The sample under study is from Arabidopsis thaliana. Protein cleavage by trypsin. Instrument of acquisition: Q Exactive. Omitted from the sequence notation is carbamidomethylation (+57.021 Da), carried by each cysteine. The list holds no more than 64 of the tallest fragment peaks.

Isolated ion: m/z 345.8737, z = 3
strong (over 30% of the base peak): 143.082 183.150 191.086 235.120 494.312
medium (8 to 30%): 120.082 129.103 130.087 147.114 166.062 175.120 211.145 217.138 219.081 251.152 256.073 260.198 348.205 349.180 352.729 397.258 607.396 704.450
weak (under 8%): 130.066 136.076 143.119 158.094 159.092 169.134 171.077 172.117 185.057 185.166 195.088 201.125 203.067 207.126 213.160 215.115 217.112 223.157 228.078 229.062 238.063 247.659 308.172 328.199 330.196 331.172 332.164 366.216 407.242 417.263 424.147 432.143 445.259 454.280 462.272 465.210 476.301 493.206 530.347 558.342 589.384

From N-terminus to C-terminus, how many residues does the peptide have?
9 residues in total.

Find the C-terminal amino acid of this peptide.
The residue is lysine (K).

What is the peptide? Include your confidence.
SMLPLPHLK (0.99)

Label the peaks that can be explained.
494.312 y4, 191.086 a2, 219.081 b2, 704.450 y6, 397.258 y3, 352.729 y6^2, 348.205 int LPH, 147.114 y1, 260.198 y2, 129.103 y1-H2O, 607.396 y5, 130.087 y1-NH3, 476.301 y4-H2O, 445.259 b8^2, 558.342 int PLPHL, 247.659 y4^2, 332.164 b3

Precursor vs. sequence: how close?
The mass error is +4.4 ppm, as the calculated m/z is 345.8722.

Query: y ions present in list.
y1, y2, y3, y4, y5 and y6.